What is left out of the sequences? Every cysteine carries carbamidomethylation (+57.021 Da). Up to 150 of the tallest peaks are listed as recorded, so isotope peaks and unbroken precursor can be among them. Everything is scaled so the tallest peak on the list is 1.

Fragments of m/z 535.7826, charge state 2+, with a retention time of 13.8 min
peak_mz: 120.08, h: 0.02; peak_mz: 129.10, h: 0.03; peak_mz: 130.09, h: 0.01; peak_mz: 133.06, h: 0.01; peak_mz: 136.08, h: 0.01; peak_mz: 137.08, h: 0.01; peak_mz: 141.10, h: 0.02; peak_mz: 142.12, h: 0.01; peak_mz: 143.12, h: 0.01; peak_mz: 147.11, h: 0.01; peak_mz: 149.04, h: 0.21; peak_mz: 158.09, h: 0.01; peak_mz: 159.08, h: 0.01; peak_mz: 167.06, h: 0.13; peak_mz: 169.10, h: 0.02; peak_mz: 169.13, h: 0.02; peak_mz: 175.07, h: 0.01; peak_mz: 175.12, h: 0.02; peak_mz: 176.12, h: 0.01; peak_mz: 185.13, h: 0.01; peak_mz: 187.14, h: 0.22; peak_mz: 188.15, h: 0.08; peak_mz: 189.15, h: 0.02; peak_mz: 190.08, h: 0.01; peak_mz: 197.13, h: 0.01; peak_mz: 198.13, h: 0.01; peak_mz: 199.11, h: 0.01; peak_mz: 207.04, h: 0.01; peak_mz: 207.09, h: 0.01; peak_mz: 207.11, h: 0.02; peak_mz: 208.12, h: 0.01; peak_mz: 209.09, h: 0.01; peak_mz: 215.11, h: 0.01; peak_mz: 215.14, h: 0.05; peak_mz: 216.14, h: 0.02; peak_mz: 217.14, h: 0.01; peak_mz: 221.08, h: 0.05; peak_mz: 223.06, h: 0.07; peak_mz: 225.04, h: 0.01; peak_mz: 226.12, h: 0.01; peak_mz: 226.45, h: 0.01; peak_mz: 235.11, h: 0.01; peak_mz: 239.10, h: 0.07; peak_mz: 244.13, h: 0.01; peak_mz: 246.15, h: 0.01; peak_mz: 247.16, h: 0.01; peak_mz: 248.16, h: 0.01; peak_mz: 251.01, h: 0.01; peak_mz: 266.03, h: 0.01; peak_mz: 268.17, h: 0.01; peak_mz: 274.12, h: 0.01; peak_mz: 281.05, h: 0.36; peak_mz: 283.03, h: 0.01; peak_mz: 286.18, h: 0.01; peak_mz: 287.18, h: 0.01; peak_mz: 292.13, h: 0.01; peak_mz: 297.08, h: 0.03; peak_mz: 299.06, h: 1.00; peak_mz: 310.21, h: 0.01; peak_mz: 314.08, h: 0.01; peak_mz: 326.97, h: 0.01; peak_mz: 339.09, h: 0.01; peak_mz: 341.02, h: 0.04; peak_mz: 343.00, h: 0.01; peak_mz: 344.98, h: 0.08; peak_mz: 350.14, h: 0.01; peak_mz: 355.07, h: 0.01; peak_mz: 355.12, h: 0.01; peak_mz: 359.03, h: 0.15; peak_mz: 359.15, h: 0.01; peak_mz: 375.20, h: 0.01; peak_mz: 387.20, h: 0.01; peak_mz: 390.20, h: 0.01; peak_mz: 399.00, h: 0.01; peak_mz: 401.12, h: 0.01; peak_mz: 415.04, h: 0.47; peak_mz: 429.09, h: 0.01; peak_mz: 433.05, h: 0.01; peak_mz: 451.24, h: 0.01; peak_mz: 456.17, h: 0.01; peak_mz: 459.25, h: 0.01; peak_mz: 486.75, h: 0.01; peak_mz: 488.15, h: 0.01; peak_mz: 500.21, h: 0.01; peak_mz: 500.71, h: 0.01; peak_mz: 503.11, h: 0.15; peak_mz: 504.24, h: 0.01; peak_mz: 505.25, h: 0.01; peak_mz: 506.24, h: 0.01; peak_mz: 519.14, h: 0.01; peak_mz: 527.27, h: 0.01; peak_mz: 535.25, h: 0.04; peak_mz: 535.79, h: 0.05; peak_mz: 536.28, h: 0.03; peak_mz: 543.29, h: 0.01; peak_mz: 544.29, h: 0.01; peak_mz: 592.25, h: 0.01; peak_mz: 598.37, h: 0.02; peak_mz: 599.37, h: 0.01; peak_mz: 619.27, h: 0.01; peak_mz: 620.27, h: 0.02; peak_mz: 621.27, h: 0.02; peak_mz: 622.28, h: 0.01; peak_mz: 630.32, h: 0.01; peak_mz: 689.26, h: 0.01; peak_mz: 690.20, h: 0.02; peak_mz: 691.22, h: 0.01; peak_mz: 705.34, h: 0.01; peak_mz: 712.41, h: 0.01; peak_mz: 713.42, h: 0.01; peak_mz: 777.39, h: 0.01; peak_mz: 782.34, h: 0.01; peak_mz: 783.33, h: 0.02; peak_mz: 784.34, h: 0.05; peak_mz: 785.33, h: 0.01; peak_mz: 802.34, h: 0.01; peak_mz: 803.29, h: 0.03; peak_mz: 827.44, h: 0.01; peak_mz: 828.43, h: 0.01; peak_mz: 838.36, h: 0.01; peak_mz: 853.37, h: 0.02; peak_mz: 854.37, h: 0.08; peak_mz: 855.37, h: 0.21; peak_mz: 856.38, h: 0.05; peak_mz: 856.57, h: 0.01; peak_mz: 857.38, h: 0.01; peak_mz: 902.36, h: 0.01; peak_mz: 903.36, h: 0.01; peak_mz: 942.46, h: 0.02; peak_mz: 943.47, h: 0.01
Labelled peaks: 175.12 (y1); 598.37 (y5); 712.41 (y6); 827.44 (y7); 942.46 (y8); 244.13 (b2); 359.15 (b3); 158.09 (y1-NH3); 226.12 (b2-H2O); 456.17 (b4-NH3); 527.27 (precursor-NH3++); 535.79 (precursor++); 176.12 (y1 isotope); 599.37 (y5 isotope); 713.42 (y6 isotope); 943.47 (y8 isotope)
Likeliest peptide: KDDNPLNVR - strong
Molecular formula: C44H75N15O16
Monoisotopic mass: 1069.5516 Da
Precursor mass error: -0.9 ppm
Explained intensity: 4%
Backbone bonds with an ion: 5 of 8
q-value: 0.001
Neutral mass: 1069.551 Da
Likely co-fragmented peptide: TIAYDEEAR, 2+, precursor 534.25. Ions: 215.14 (b2); 246.15 (y2); 286.18 (b3); 375.20 (y3); 504.24 (y4); 619.27 (y5); 853.37 (y7)

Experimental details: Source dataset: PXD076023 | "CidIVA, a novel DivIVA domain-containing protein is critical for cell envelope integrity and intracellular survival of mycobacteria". FLAG immunoprecipitation from cell lysates; reduction with TCEP, alkylation with iodoacetamide, trypsin digestion 16 h at 37 °C, C18 cleanup; LC-MS/MS on Orbitrap, Proteome Discoverer results. Sample conditions: organism: Mycobacterium smegmatis; material: cell lysate immunoprecipitate; treatment: anti-FLAG pull-down; time: 12 h growth. Cleavage enzyme: trypsin. Data were collected with HCD fragmentation on orbitrap.